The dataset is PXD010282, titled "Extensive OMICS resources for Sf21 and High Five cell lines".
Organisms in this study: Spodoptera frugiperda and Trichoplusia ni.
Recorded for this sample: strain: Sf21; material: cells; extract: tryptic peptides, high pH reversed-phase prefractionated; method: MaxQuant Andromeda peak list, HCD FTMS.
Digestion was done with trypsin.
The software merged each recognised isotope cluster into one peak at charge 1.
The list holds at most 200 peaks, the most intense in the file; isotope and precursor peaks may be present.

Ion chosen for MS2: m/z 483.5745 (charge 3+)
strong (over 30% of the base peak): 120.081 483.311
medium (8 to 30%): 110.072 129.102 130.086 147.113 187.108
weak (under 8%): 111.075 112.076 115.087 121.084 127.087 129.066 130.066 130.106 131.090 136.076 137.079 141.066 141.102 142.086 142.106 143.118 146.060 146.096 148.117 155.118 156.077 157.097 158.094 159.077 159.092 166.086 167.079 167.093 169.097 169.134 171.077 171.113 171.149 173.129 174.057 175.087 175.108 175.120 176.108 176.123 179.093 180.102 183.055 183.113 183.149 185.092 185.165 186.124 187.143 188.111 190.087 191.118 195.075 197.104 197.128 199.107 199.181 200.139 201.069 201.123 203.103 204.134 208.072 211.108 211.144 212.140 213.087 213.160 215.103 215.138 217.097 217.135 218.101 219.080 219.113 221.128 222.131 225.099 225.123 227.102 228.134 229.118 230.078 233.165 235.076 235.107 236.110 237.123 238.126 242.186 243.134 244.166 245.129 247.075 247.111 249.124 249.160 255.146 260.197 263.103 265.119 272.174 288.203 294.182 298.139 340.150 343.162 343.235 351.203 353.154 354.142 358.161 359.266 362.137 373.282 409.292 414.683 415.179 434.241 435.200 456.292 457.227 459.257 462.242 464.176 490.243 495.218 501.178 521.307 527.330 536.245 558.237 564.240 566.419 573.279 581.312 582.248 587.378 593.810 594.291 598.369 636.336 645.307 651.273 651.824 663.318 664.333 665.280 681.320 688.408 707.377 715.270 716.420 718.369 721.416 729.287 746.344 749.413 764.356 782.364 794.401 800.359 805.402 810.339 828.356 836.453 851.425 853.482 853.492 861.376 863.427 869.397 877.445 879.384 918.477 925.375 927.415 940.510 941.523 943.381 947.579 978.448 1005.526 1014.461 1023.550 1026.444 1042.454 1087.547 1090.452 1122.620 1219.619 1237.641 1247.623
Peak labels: 147.113 [y1 +K], 260.197 [y2 +I], 359.266 [y3 +V], 587.378 [y5 +LD], 716.420 [y6 +E], 853.482 [y7 +H], 940.510 [y8 +S], 1087.547 [y9 +M[+15.9949]], 593.810 [y10^2+ +V], 263.103 [b2 +FD], 1090.452 [b9], 129.102 [y1-H2O], 130.086 [y1-NH3], 242.186 [y2-H2O], 836.453 [y7-NH3], 462.242 [y8-NH3^2+], 1023.550 [y9-CH4SO], 1122.620 [y10-CH4SO], 1237.641 [y11-CH4SO], 235.107 [a2], 185.165 [int VI-CO], 187.108 [int DV-CO], 197.104 [int SH-CO], 201.123 [int LD-CO], 213.160 [int VI], 215.103 [int DV], 215.138 [int EL-CO], 225.099 [int SH], 225.123 [int EL-H2O], 229.118 [int LD], 235.076 [int M[+15.9949]S], 243.134 [int EL], 247.111 [int VM[+15.9949]], 340.150 [int ELD-H2O], 354.142 [int SHE], 358.161 [int ELD], 362.137 [int DVM[+15.9949]], 457.227 [int ELDV], 495.218 [int HELD], 501.178 [int M[+15.9949]SHE], 110.072 [imm(H)], 120.081 [imm(F)], 111.075 [imm(H) iso1], 121.084 [imm(F) iso1], 130.106 [y1-H2O iso1], 131.090 [y1-NH3 iso1], 148.117 [y1 iso1], 188.111 [int DV-CO iso1], 236.110 [a2 iso1]
Best candidate: FDVM[+15.9949]SHELDVIK (high, 99%)
Modifications: oxidation on M4 | Theoretical neutral mass: 1447.7017 Da | Intensity explained: 55% | Backbone bonds with an ion: 9 of 11 | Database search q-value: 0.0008 | Species: Spodoptera frugiperda